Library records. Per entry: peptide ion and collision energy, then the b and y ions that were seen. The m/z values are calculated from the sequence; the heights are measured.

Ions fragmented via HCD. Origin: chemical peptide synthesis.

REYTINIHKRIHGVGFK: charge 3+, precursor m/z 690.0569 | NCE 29
147.113 / 778 (y1)
294.181 / 334 (y2)
351.203 / 864 (y3)
450.271 / 217 (y4)
507.293 / 535 (y5)
578.317 / 263 (b9²⁺)
589.849 / 149 (y10²⁺)
644.352 / 238 (y6)
656.368 / 471 (b10²⁺)
757.436 / 157 (y7)
777.389 / 398 (b6)
781.439 / 954 (b12²⁺)
809.950 / 383 (b13²⁺)
859.484 / 673 (b14²⁺)
887.995 / 894 (b15²⁺)
890.473 / 275 (b7)
913.537 / 204 (y8)
961.529 / 999 (b16²⁺)
1041.632 / 208 (y9)

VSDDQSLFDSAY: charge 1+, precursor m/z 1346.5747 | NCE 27
182.081 / 31 (y1)
187.108 / 64 (b2)
253.118 / 73 (y2)
302.135 / 60 (b3)
340.150 / 61 (y3)
417.162 / 287 (b4)
455.177 / 70 (y4)
545.220 / 684 (b5)
602.246 / 164 (y5)
632.252 / 642 (b6)
715.330 / 187 (y6)
745.336 / 999 (b7)
802.362 / 116 (y7)
892.405 / 528 (b8)
930.420 / 72 (y8)
1007.432 / 538 (b9)
1094.464 / 278 (b10)
1165.501 / 274 (b11)
1247.506 / 12 (y11)

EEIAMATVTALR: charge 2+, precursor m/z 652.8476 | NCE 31
175.119 / 105 (y1)
259.092 / 802 (b2)
288.203 / 39 (y2)
359.240 / 68 (y3)
372.177 / 238 (b3)
431.744 / 19 (y8²⁺)
443.214 / 139 (b4)
460.288 / 225 (y4)
523.805 / 11 (y10²⁺)
559.356 / 197 (y5)
574.254 / 28 (b5)
645.291 / 17 (b6)
660.404 / 601 (y6)
731.441 / 999 (y7)
862.482 / 804 (y8)
933.519 / 857 (y9)
1046.603 / 237 (y10)

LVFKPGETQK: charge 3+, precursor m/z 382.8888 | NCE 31
147.113 / 67 (y1)
213.160 / 76 (b2)
275.171 / 32 (y2)
330.172 / 100 (y6²⁺)
376.219 / 59 (y3)
394.219 / 97 (y7²⁺)
467.753 / 35 (y8²⁺)
505.262 / 16 (y4)
517.287 / 39 (y9²⁺)
562.283 / 51 (y5)
659.336 / 999 (y6)
787.431 / 84 (y7)
934.499 / 13 (y8)